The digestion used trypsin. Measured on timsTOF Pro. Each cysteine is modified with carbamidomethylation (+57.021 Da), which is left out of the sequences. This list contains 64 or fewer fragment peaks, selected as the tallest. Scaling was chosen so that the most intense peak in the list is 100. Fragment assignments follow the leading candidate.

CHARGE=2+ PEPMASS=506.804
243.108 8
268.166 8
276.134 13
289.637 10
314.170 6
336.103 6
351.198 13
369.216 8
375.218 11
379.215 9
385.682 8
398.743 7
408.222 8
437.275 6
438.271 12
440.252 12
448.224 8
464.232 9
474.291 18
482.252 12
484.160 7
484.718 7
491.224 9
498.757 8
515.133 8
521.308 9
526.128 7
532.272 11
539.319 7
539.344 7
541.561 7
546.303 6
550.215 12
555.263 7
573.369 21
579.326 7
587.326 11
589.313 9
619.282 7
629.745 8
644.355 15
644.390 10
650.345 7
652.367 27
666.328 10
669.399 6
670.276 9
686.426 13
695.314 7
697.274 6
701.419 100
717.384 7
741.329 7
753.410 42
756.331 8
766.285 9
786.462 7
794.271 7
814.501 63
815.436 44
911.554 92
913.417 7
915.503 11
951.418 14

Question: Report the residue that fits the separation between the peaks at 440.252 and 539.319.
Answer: The residue matching the gap of 99.067 is valine (V), residue mass 99.068.

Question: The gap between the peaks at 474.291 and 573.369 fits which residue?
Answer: The gap equals 99.078 and corresponds to valine (V), which has a residue mass of 99.068.

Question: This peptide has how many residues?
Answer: 10 residues in total.

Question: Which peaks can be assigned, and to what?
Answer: 375.22: y3+, 474.29: y4+, 573.37: y5+, 644.39: y6+, 701.42: y7+, 814.50: y8+, 911.55: y9+, 369.22: b4+, 440.25: b5+, 539.32: b6+, 753.41: b8+, 398.74: y8-H2O++, 351.20: b4-H2O+, 521.31: b6-H2O+, 268.17: int. PLG, 314.17: int. VVD, 438.27: int. PLGAV

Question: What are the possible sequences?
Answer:
1. TPLGAVVDLK [high]

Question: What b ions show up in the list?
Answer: b4, b5, b6 and b8.